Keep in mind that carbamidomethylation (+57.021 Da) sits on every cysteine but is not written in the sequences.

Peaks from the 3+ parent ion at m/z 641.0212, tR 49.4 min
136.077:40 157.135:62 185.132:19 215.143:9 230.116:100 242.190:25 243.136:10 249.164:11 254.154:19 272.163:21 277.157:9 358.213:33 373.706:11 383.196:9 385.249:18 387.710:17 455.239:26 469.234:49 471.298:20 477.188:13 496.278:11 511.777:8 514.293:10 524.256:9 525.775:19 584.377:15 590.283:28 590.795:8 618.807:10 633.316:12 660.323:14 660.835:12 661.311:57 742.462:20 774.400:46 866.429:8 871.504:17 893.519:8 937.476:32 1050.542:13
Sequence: ALSDHHIYLEGTLLKPN
Match probability: 99%
Modified residues: none
Chemical formula: C87H137N23O26
Monoisotopic mass: 1920.0105 Da
Backbone bonds with an ion: 13 of 16
Protein match: Fructose-bisphosphate aldolase A (ALDOA, P04075)
Protein's organism: Homo sapiens
Precursor neutral mass: 1920.042 Da
Explained peaks:
- imm. Y, 136.077
- a2, 157.135
- b2, 185.132
- internal-TL, 215.143
- y2, 230.116
- internal-LK, 242.190
- internal-LE, 243.136
- internal-IY-CO, 249.164
- b3-H2O, 254.154
- b3, 272.163
- internal-IY, 277.157
- y3, 358.213
- internal-GTLL, 385.249
- b8²⁺, 469.234
- y4, 471.298
- internal-SDHH, 477.188
- b5, 524.256
- b9²⁺, 525.775
- y5, 584.377
- b11²⁺, 618.807
- a6, 633.316
- b12-H2O²⁺, 660.323
- b6, 661.311
- y7, 742.462
- b7, 774.400
- y8, 871.504
- b8, 937.476
- b9, 1050.542

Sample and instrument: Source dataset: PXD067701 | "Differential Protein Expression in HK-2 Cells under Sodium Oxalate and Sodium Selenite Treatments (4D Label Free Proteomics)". Sample species: Homo sapiens. Protease used: trypsin. Acquisition details: instrument Q Exactive, fragmentation HCD.